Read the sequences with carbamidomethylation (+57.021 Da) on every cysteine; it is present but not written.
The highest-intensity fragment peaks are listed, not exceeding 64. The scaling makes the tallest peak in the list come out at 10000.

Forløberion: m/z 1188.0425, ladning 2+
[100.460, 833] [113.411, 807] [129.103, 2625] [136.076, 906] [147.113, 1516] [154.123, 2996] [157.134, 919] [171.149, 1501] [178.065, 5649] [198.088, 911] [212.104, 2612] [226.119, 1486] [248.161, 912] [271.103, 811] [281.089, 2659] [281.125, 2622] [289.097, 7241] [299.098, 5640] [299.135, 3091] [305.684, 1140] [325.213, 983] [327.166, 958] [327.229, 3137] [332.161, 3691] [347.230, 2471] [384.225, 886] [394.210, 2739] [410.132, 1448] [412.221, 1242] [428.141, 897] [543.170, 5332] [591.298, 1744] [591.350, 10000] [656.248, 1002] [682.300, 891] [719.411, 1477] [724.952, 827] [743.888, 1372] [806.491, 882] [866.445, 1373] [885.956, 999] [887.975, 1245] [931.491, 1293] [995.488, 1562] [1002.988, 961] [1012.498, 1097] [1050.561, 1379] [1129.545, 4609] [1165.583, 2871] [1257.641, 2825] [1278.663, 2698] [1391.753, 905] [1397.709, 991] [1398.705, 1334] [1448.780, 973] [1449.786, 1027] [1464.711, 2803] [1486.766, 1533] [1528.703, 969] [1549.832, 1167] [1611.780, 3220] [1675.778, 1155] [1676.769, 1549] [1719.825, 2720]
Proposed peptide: CQPNSIFGESM(+15.99)IEM(+15.99)GAPFSLK, 0.90
Modifications: oxidation on M11 and oxidation on M14
Formula: C102H159N25O34S3
Theoretical neutral mass: 2374.0643 Da
Explained intensity: 40%
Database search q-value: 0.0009
From protein: Prostaglandin G/H synthase 1 (Ptgs1, P22437)
Residues: 514-534
Species: Mus musculus
Order not fixed by the main ion series: C1-Q2, P3-I6, G8-I12, G15-A16, P17-F18, S19-L20
Fragment assignments:
[100.460, 833] [?] [113.411, 807] [?] [129.103, 2625] [y1-H2O] [136.076, 906] [?] [147.113, 1516] [y1] [154.123, 2996] [?] [157.134, 919] [?] [171.149, 1501] [?] [178.065, 5649] [?] [198.088, 911] [?] [212.104, 2612] [?] [226.119, 1486] [internal GAP] [248.161, 912] [?] [271.103, 811] [?] [281.089, 2659] [?] [281.125, 2622] [internal PNS-H2O] [289.097, 7241] [b2] [299.098, 5640] [?] [299.135, 3091] [internal PNS] [305.684, 1140] [?] [325.213, 983] [?] [327.166, 958] [?] [327.229, 3137] [?] [332.161, 3691] [internal PFS] [347.230, 2471] [y3] [384.225, 886] [?] [394.210, 2739] [?] [410.132, 1448] [?] [412.221, 1242] [internal PNSI] [428.141, 897] [?] [543.170, 5332] [?] [591.298, 1744] [?] [591.350, 10000] [y5] [656.248, 1002] [?] [682.300, 891] [b6-H2O] [719.411, 1477] [y7] [724.952, 827] [?] [743.888, 1372] [?] [806.491, 882] [?] [866.445, 1373] [y8] [885.956, 999] [?] [887.975, 1245] [?] [931.491, 1293] [y9-CH4SO] [995.488, 1562] [y9] [1002.988, 961] [?] [1012.498, 1097] [?] [1050.561, 1379] [?] [1129.545, 4609] [?] [1165.583, 2871] [?] [1257.641, 2825] [?] [1278.663, 2698] [?] [1391.753, 905] [?] [1397.709, 991] [?] [1398.705, 1334] [?] [1448.780, 973] [?] [1449.786, 1027] [?] [1464.711, 2803] [y14-CH4SO] [1486.766, 1533] [?] [1528.703, 969] [y14] [1549.832, 1167] [?] [1611.780, 3220] [y15-CH4SO] [1675.778, 1155] [y15] [1676.769, 1549] [y15 isotope] [1719.825, 2720] [?]

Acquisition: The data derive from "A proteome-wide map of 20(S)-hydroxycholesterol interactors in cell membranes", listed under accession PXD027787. Origin (species): Mus musculus. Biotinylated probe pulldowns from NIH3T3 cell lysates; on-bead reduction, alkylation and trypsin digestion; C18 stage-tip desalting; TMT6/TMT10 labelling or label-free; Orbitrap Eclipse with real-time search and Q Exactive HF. The sample: strain: NIH3T3; material: cell lysate; extract: biotinylated 20(S)-hydroxycholesterol probe pulldown. Digestion: trypsin. The spectra were recorded with HCD fragmentation.